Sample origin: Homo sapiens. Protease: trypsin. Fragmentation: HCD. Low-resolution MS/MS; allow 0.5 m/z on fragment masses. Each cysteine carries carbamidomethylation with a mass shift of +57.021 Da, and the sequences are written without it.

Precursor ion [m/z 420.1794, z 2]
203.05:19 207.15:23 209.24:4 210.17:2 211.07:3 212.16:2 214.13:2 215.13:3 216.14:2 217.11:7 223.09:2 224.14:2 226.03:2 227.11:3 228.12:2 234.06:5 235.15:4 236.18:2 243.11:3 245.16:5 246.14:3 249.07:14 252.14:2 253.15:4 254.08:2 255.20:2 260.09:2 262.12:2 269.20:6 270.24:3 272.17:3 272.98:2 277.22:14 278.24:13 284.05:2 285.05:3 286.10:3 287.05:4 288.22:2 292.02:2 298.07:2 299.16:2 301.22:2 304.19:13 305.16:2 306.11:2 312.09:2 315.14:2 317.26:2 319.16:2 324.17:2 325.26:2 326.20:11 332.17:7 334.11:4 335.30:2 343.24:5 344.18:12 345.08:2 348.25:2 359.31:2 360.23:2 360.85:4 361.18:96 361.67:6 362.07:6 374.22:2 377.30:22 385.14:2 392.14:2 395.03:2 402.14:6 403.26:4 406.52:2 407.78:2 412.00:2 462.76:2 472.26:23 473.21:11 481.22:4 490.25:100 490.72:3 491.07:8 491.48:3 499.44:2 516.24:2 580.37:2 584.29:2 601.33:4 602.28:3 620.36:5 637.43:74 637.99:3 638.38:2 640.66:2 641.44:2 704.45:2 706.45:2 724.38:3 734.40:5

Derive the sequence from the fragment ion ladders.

The precursor sits at m/z 420.1794 with charge 2+, so the neutral mass is 838.344 Da.

The y series is read from the C-terminus and starts from water plus a proton (19.018):
y2 304.19: +285.17 = a gap that could be E + R, or V + W
y3 361.18: +56.99 = G
y4 490.25: +129.07 = E
y5 637.43: +147.18 = F
y6 724.38: +86.95 = S
Mass difference, last y ion to MH+: 114.97 = D

The steps fix DSFEG[gap 285.17], where a mass stands for residues that they leave open.

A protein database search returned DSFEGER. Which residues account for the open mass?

285.17 Da is ER, whose residues add up to 285.144.
The peptide's calculated mass is 838.346 Da.

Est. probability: 0.99
Fragment assignments: b2 203.05, y2 304.19, b3-H2O 332.17, y3-H2O 343.24, y3-NH3 344.18, y3 361.18, y4-H2O 472.26, y4 490.25, y5 637.43, y6 724.38